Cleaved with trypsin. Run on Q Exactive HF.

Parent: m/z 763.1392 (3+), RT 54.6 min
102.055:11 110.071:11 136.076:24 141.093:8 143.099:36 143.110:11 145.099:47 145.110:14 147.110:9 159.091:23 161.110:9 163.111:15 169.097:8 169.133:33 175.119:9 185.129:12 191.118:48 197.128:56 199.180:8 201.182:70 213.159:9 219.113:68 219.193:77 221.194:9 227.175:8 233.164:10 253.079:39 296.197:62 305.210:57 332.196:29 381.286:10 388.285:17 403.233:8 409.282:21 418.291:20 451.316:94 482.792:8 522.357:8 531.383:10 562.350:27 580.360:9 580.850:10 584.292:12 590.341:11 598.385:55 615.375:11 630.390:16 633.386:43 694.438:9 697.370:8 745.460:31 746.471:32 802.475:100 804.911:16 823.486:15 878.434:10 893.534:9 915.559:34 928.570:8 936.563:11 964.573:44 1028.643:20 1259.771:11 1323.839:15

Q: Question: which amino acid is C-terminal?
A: Residue: lysine (K).

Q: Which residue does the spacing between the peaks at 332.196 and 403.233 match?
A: For a gap of 71.037, the match is alanine (A), with residue mass 71.037.

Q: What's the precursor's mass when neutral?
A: Taking the proton mass 1.00728 off the m/z and then multiplying by 3 gives 2286.396 Da.

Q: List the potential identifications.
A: AFIAEK(itraq8)PVVIIGFFK(itraq8) [99%]

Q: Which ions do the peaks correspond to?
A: [(102.055, "imm E"), (191.118, "a2"), (219.113, "b2"), (296.197, "PVV internal"), (305.210, "whole tag"), (332.196, "b3"), (403.233, "b4"), (409.282, "PVVI internal"), (451.316, "y1"), (482.792, "b6^2"), (580.850, "b8^2"), (598.385, "y2"), (615.375, "AEK(itraq8)-18 internal"), (630.390, "b9^2"), (633.386, "AEK(itraq8) internal"), (745.460, "y3"), (746.471, "IAEK(itraq8) internal"), (802.475, "y4"), (915.559, "y5"), (964.573, "b6"), (1028.643, "y6"), (1259.771, "b9"), (1323.839, "y9")]

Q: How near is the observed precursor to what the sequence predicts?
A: m/z (calc) = 763.1394; error = -0.3 ppm.